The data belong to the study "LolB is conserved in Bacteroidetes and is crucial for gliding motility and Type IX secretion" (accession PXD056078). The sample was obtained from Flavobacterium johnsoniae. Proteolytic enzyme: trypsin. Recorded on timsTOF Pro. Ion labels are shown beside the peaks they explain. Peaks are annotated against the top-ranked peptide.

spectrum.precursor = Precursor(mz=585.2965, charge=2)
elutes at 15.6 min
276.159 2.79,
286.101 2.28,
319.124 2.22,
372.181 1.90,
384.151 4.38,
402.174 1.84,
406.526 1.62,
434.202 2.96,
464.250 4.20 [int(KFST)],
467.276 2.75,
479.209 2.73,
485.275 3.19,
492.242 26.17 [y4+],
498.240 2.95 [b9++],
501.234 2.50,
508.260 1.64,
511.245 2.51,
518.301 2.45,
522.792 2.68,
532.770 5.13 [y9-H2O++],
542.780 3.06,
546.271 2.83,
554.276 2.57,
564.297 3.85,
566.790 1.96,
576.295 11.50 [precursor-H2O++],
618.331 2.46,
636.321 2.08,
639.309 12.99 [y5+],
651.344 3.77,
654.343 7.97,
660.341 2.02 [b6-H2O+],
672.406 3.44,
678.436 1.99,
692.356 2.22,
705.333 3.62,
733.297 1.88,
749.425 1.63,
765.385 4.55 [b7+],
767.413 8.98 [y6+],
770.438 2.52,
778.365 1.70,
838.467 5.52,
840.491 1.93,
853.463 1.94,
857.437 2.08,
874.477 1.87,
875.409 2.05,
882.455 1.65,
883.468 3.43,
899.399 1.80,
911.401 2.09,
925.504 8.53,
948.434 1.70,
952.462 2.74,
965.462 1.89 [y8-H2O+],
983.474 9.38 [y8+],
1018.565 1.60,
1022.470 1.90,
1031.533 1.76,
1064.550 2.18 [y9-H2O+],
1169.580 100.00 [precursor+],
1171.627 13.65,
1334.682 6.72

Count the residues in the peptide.
Residue count: 10.

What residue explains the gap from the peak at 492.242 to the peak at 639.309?
For a gap of 147.067, the match is phenylalanine (F), with residue mass 147.068.

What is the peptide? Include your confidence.
SVTDKFSTER, confident, 99%

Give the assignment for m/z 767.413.
The annotation at m/z 767.413 is y6+, which stands for the last 6 residues (KFSTER), charge 1+.

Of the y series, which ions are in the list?
y4, y5, y6 and y8.

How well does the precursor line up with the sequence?
The theoretical value, m/z 585.2935, yields a relative error of +5.2 ppm.